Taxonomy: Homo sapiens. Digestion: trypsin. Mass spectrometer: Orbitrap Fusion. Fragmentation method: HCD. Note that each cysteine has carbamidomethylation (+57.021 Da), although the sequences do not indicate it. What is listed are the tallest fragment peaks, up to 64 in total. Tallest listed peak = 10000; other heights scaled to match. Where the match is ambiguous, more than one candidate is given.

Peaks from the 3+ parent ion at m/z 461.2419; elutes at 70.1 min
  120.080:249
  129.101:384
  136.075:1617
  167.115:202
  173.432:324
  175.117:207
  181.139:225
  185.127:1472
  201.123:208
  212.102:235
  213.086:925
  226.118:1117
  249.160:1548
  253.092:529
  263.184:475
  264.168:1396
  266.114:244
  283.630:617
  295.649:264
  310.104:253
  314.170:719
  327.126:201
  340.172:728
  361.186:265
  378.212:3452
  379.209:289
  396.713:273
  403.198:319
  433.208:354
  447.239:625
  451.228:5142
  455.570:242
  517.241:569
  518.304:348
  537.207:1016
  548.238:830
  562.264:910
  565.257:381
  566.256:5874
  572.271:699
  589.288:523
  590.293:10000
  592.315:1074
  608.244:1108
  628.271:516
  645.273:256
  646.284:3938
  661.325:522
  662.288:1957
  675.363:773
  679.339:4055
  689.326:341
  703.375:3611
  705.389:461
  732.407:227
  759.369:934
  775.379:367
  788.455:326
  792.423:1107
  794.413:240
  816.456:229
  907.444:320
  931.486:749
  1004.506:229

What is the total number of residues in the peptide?
11 residues.

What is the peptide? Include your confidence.
R(+10)PNPDILDHER(+10) - 99%

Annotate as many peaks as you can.
b5 at 590.29 | y4 at 566.26 | y3 at 451.23 | y5 at 679.34 | b6 at 703.38 | b3 at 378.21 | y1 at 185.13 | b2 at 264.17 | y3++ at 226.12 | y6 at 792.42 | PD internal at 213.09 | y4-H2O at 548.24 | b8 at 931.49 | y5++ at 340.17 | y2 at 314.17 | y4++ at 283.63 | DH internal at 253.09 | y5-H2O at 661.33 | y7 at 907.44 | y6++ at 396.71 | b3-NH3 at 361.19 | b5++ at 295.65 | precursor-NH3+++ at 455.57 | PN internal at 212.10 | b7 at 816.46 | y8 at 1004.51 | y1-H2O at 167.12

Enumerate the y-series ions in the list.
y1, y2, y3, y4, y5, y6, y7 and y8.